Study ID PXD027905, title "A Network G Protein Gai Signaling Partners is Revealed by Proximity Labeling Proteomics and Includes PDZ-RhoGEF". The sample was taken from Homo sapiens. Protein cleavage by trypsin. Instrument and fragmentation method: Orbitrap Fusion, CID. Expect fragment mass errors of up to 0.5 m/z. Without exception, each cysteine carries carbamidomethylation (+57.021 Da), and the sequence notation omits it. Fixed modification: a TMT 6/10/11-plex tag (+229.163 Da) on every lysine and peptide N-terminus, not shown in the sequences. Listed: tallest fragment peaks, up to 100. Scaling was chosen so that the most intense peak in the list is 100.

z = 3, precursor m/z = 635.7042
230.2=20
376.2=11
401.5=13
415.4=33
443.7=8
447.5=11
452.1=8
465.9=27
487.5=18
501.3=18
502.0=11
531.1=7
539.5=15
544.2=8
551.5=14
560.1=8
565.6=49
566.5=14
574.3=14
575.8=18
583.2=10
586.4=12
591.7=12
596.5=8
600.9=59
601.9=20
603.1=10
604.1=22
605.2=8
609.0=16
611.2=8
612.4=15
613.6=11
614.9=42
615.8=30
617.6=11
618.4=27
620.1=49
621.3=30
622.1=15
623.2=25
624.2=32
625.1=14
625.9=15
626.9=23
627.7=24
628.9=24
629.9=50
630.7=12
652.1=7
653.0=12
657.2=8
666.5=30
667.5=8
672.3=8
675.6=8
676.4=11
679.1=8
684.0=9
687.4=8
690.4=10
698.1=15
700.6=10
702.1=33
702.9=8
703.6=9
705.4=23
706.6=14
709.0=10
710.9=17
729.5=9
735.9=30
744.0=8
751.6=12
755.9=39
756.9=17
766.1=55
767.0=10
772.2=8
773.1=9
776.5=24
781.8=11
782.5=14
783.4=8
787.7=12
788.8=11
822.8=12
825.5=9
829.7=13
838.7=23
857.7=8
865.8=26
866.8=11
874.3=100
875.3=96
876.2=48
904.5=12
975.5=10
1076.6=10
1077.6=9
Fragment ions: {"574.3": "y5", "705.4": "y6 +M", "776.5": "y7 +A", "904.5": "y8 +Q", "975.5": "y9 +A", "1076.6": "y10 +T", "700.6": "b2 +IK", "829.7": "b3 +E", "415.4": "b3++", "465.9": "b4++ +T", "501.3": "b5++ +A", "565.6": "b6++ +Q", "600.9": "b7++ +A", "666.5": "b8++ +M", "702.1": "b9++ +A", "766.1": "b10++ +Q", "822.8": "b11++ +L", "629.9": "precursor-H2O+++"}
Peptide: IKETAQAMAQLSR (0.99)
Chemical formula: C76[13C]8H147N21[15N]2O24S
Mass error: -0.6 ppm
Share of listed intensity explained: 25%
Bonds covered: 10 of 12
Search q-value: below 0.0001
Protein: Exostosin-2 (EXT2, Q93063)
Residues: 167-179
Protein's organism: Homo sapiens